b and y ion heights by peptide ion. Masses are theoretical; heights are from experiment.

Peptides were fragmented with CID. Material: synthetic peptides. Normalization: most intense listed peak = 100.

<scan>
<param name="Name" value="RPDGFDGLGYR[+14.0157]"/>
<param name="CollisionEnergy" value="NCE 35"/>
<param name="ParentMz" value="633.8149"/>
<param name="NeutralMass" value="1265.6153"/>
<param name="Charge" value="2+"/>
<moz>189.13 254.16 287.14 290.17 352.20 369.19 409.22 426.21 429.71 449.72 458.22 507.24 555.76 573.28 579.32 688.30 694.35 745.33 841.42 858.41 898.44 915.43 1013.47 1078.50 1110.52</moz>
<h>7 31 1 1 6 51 4 2 3 4 3 1 19 4 100 81 4 2 8 6 99 7 39 15 12</h>
<ann>"y1" "b2" "b5 2+" "y5 2+" "y2" "b3" "y3" "b4" "b8 2+" "y8 2+" "b9 2+" "y9 2+" "y10 2+" "b5" "y5" "b6" "y6" "b7" "y7" "b8" "y8" "b9" "y9" "b10" "y10"</ann>
</scan>

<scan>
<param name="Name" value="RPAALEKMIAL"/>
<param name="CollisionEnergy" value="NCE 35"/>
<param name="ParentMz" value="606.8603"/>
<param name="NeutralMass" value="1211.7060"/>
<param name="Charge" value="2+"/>
<moz>203.14 254.16 255.16 288.18 316.22 319.68 325.20 383.73 396.24 444.76 447.26 449.25 480.28 505.79 509.32 528.81 541.31 575.36 638.36 704.40 766.46 817.49 897.50 959.56 1010.58 1056.61 1081.62</moz>
<h>3 8 1 1 7 1 4 8 13 3 19 33 2 86 25 4 100 15 38 2 32 1 23 3 7 4 2</h>
<ann>"y2" "b2" "b5 2+" "y5 2+" "y3" "b6 2+" "b3" "b7 2+" "b4" "y8 2+" "y4" "b8 2+" "y9 2+" "b9 2+" "b5" "y10 2+" "b10 2+" "y5" "b6" "y6" "b7" "y7" "b8" "y9" "b9" "y10" "b10"</ann>
</scan>

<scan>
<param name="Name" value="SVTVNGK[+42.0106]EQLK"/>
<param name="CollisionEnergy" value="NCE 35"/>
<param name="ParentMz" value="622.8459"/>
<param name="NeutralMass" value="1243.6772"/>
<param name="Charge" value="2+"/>
<moz>187.11 260.20 288.16 387.22 388.26 429.74 479.27 501.27 517.30 529.80 549.79 558.29 579.33 687.40 728.39 744.43 857.44 858.47 957.54 985.49 1058.58 1098.58</moz>
<h>3 5 12 7 8 6 4 10 20 100 1 4 2 7 4 40 4 89 22 4 26 12</h>
<ann>"b2" "y2" "b3" "b4" "y3" "y7 2+" "y8 2+" "b5" "y4" "y9 2+" "b10 2+" "b6" "y10 2+" "y5" "b7" "y6" "b8" "y7" "y8" "b9" "y9" "b10"</ann>
</scan>

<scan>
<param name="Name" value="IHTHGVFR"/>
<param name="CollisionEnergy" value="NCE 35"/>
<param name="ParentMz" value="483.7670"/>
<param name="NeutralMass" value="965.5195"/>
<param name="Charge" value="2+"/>
<moz>175.12 239.64 251.15 308.17 322.19 352.20 358.70 421.26 427.23 478.28 546.28 615.34 645.35 716.38 792.42</moz>
<h>3 2 56 2 3 16 3 3 44 11 1 47 3 100 4</h>
<ann>"y1" "y4 2+" "b2" "y5 2+" "y2" "b3" "y6 2+" "y3" "y7 2+" "y4" "b5" "y5" "b6" "y6" "b7"</ann>
</scan>